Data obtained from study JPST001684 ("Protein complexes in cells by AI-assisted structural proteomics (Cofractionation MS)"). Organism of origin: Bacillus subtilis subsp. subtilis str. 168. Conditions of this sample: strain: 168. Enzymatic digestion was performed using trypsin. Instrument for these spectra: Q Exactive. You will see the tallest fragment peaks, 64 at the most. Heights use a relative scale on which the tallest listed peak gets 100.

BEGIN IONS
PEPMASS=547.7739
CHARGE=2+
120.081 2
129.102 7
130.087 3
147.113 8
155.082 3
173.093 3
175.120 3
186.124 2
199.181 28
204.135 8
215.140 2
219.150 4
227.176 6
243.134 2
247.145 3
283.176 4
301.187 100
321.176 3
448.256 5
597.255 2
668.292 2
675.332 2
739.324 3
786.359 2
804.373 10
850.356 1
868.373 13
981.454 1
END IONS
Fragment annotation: {"147.113": "y1 +K", "321.176": "y3 +SS", "597.255": "y5 +M[Oxidation]E", "668.292": "y6 +A", "739.324": "y7 +A", "868.373": "y8 +E", "981.454": "y9 +I", "227.176": "b2 +II", "129.102": "y1-H2O", "130.087": "y1-NH3", "675.332": "y7-CH4SO", "804.373": "y8-CH4SO", "850.356": "y8-H2O", "199.181": "a2"}
Likeliest peptide: IIEAAM[Oxidation]ESSK [0.99]
Formula: C45H79N11O18S | Precursor error: +0.7 ppm | Bond coverage: 7 of 9 | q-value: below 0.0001 | Protein: scyllo-inositol 2-dehydrogenase (NADP(+)) IolW (iolW, O32223) | Organism: Bacillus subtilis | Precursor neutral mass: 1093.533 Da | Order not fixed by the main ion series: M6-E7